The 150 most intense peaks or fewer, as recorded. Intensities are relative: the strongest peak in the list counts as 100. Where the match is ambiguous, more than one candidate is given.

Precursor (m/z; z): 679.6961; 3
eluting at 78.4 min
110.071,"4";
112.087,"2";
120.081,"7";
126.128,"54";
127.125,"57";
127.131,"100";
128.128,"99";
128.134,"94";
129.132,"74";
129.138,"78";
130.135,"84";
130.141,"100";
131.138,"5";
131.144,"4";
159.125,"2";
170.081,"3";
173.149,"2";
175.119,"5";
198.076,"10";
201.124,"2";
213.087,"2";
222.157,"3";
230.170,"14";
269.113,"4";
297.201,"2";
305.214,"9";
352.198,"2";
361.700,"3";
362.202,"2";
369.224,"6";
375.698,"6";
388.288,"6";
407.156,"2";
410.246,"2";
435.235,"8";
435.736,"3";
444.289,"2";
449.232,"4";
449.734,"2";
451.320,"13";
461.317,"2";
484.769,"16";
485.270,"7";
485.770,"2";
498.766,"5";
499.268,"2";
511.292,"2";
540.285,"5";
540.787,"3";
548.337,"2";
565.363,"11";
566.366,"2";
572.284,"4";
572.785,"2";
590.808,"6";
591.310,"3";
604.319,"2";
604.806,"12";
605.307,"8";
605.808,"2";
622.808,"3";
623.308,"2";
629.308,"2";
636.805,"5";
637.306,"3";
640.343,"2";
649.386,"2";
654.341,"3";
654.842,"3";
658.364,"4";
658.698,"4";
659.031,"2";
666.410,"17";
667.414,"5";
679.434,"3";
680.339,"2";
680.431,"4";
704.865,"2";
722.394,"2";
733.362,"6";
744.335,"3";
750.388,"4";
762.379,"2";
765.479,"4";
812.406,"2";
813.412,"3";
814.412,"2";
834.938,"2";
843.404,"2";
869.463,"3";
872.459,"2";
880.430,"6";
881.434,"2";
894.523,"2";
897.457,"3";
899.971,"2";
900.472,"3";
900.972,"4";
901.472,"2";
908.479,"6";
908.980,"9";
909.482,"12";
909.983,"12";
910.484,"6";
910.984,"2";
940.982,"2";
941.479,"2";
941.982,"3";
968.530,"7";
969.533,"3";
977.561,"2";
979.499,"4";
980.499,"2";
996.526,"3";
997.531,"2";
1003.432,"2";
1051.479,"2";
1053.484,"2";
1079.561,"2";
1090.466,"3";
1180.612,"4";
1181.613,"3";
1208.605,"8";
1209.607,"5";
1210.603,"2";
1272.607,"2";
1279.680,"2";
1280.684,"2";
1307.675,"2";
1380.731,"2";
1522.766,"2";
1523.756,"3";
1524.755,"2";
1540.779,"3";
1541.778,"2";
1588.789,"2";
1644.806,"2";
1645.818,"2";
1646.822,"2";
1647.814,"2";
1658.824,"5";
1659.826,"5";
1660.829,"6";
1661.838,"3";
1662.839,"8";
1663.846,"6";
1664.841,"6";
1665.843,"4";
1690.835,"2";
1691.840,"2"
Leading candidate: [TMTpro]-RC[Carbamidomethyl]EFVM[Oxidation]EVTNK[TMTpro] - secure, 99%
Mods: a TMTpro tag on the N-terminus, carbamidomethylation on C2, oxidation on M6 and a TMTpro tag on K11
Molecular formula: C75[13C]14H147N19[15N]4O26S2
Precursor mass error: -0.8 ppm
Intensity explained: 73%
From protein: UTP--glucose-1-phosphate uridylyltransferase (UGP2, Q16851)
Protein positions: 275-285
Stretches of unproven order: C2-E3
Fragment matches:
- 112.087: R-NH3 immonium
- 120.081: F immonium
- 126.128: reporter ion
- 127.125: reporter ion
- 127.131: reporter ion
- 128.128: reporter ion
- 128.134: reporter ion
- 129.132: reporter ion
- 129.138: reporter ion
- 130.135: reporter ion
- 130.141: reporter ion
- 131.138: reporter ion
- 131.144: reporter ion
- 305.214: whole tag
- 375.698: b3++
- 449.232: b4++
- 449.734: b4++ isotope
- 451.320: y1
- 461.317: b1
- 498.766: b5++
- 499.268: b5++ isotope
- 548.337: y2-NH3
- 565.363: y2
- 566.366: y2 isotope
- 572.284: b6++
- 572.785: b6++ isotope
- 604.319: b2-NH3
- 636.805: b7++
- 637.306: b7++ isotope
- 649.386: y3-NH3
- 658.364: precursor-CH4SO+++
- 658.698: precursor-CH4SO+++ isotope
- 659.031: precursor-CH4SO+++ 2nd isotope
- 666.410: y3
- 667.414: y3 isotope
- 722.394: a3
- 733.362: b3-NH3
- 750.388: b3
- 765.479: y4
- 869.463: a4
- 880.430: b4-NH3
- 881.434: b4-NH3 isotope
- 894.523: y5
- 897.457: b4
- 968.530: a5
- 969.533: a5 isotope
- 977.561: y6-CH4SO
- 979.499: b5-NH3
- 980.499: b5-NH3 isotope
- 996.526: b5
- 997.531: b5 isotope
- 1079.561: b6-CH4SO
- 1208.605: b7-CH4SO
- 1209.607: b7-CH4SO isotope
- 1210.603: b7-CH4SO 2nd isotope
- 1272.607: b7
- 1307.675: b8-CH4SO
- 1522.766: b10-CH4SO

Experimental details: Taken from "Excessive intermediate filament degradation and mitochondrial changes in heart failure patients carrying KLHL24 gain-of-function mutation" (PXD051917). Sample: Homo sapiens. Proteins were subjected to digestion with trypsin. Which instrument and fragmentation? Orbitrap Exploris 480 and HCD.